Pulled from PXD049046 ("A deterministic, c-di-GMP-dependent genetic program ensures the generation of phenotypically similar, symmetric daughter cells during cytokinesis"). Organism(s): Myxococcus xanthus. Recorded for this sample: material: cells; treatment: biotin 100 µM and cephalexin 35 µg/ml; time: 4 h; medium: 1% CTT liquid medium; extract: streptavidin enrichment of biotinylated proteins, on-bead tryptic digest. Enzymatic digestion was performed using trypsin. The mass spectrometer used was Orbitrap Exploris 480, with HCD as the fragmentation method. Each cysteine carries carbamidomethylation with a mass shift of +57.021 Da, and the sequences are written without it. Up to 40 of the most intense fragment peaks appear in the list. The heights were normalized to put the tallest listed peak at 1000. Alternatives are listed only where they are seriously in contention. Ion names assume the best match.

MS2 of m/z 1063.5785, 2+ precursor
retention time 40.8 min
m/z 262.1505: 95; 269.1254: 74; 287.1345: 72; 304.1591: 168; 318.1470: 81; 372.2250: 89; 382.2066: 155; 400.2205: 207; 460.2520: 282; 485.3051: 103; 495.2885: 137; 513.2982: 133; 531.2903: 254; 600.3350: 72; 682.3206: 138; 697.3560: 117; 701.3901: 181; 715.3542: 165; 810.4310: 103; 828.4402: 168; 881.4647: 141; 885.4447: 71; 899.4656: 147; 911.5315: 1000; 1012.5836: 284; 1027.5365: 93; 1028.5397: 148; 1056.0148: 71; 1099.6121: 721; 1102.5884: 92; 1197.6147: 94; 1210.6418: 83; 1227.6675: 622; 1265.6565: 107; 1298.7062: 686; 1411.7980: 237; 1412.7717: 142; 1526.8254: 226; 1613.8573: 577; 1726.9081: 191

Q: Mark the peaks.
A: 269.1254 = b4-H2O, 287.1345 = b4, 304.1591 = y2, 372.2250 = a5, 382.2066 = b5-H2O, 400.2205 = b5, 460.2520 = y4, 485.3051 = a6, 495.2885 = b6-H2O, 513.2982 = b6, 531.2903 = y5, 600.3350 = b7, 697.3560 = b8-H2O, 701.3901 = y7, 715.3542 = b8, 810.4310 = b9-H2O, 828.4402 = b9, 881.4647 = b10-H2O, 899.4656 = b10, 911.5315 = y9, 1012.5836 = y10, 1027.5365 = b11, 1099.6121 = y11, 1197.6147 = b13-H2O, 1210.6418 = y12-NH3, 1227.6675 = y12, 1298.7062 = y13, 1411.7980 = y14, 1526.8254 = y15, 1613.8573 = y16, 1726.9081 = y17

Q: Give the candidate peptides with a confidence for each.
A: AAGSLLSDLAQSTPLGLAGVER
Estimated probability: 99%